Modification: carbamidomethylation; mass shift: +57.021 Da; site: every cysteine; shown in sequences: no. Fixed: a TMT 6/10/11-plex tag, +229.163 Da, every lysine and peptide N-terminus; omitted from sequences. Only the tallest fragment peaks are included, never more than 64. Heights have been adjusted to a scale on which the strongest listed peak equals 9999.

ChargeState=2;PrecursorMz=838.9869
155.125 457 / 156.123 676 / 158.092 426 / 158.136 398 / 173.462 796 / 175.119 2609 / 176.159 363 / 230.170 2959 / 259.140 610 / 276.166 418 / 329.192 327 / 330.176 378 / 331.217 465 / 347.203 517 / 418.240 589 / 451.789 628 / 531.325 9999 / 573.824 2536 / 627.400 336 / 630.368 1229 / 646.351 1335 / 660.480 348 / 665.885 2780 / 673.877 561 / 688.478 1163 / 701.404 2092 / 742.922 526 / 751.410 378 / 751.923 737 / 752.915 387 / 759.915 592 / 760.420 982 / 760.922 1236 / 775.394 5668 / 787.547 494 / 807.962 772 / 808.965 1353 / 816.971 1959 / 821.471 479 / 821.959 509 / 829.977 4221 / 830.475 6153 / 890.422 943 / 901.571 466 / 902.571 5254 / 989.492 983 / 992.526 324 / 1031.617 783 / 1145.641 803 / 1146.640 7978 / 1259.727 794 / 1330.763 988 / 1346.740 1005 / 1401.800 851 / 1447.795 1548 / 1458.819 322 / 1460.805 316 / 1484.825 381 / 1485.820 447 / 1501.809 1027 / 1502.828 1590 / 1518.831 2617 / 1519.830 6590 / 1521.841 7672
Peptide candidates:
#1 TKVDEDLAATR: 99%
Calculated mass: 1675.9510 Da | Precursor error: +4.9 ppm | Matched intensity: 66% | Bonds covered: 10 of 10 | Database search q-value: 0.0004 | Neutral mass: 1675.959 Da | Order not shown by the fragments: none
Fragment ions: {"158.09": "y1-NH3", "175.12": "y1", "230.17": "tag ion", "259.14": "y2-NH3", "276.17": "y2", "329.19": "y3-H2O", "330.18": "y3-NH3", "331.22": "b1", "347.20": "y3", "418.24": "y4", "531.33": "y5", "573.82": "b6++", "630.37": "b7++", "646.35": "y6", "660.48": "a2", "665.89": "b8++", "673.88": "y10++", "688.48": "b2", "701.40": "b9++", "742.92": "b10-H2O++", "751.92": "b10++", "775.39": "y7", "787.55": "b3", "829.98": "precursor-H2O++", "830.48": "precursor-NH3++", "890.42": "y8", "902.57": "b4", "989.49": "y9", "1031.62": "b5", "1146.64": "b6", "1259.73": "b7", "1330.76": "b8", "1346.74": "y10", "1401.80": "b9", "1484.83": "b10-H2O", "1485.82": "b10-NH3"}

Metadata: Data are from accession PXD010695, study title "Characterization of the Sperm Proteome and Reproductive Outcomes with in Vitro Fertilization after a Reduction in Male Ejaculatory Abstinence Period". The sample was taken from Homo sapiens. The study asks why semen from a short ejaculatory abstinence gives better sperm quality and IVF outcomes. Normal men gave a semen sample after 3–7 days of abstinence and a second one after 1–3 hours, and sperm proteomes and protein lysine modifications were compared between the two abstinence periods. Conditions of this sample: material: sperm from semen; clinical group: normal. Proteins were subjected to digestion with trypsin. Mass spectrometer Orbitrap Fusion, fragmentation HCD.